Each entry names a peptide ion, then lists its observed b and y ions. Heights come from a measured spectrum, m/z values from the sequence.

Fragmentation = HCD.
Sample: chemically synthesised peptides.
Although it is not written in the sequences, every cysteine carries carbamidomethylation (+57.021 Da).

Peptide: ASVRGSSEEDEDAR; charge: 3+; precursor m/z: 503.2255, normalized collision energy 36
159.076 70 b2
175.119 150 y1
246.156 999 y2
361.183 240 y3
414.246 60 b4
471.267 20 b5
490.226 260 y4
558.299 110 b6
605.253 500 y5
645.331 240 b7
675.300 70 y12²⁺
718.816 100 y13²⁺
734.295 280 y6
774.374 380 b8
863.338 30 y7
903.417 50 b9
1018.444 50 b10
1094.423 20 y10

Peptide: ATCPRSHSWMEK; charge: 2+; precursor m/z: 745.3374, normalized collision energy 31
147.113 529 y1
173.092 120 b2
276.155 619 y2
405.687 80 b7²⁺
407.196 729 y3
449.203 509 b8²⁺
542.243 709 b9²⁺
579.280 110 y9²⁺
586.277 120 b5
593.275 370 y4
607.763 380 b10²⁺
659.295 240 y10²⁺
672.285 999 b11²⁺
680.307 320 y5
709.819 150 y11²⁺
810.368 410 b7
817.366 80 y6
897.400 490 b8
904.398 70 y7
1083.479 470 b9
1157.552 320 y9
1214.519 470 b10
1317.583 130 y10
1343.562 310 b11

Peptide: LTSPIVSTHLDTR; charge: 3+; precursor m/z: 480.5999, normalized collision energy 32
175.119 40 y1
215.139 210 b2
276.167 999 y2
321.172 70 y5²⁺
371.696 50 y6²⁺
391.194 90 y3
399.224 30 b4
415.212 150 y7²⁺
464.746 390 y8²⁺
504.278 140 y4
521.288 160 y9²⁺
569.814 370 y10²⁺
613.330 150 y11²⁺
641.337 150 y5
663.854 20 y12²⁺
742.384 140 y6
829.416 509 y7
928.485 400 y8
1041.569 100 y9
1138.621 30 y10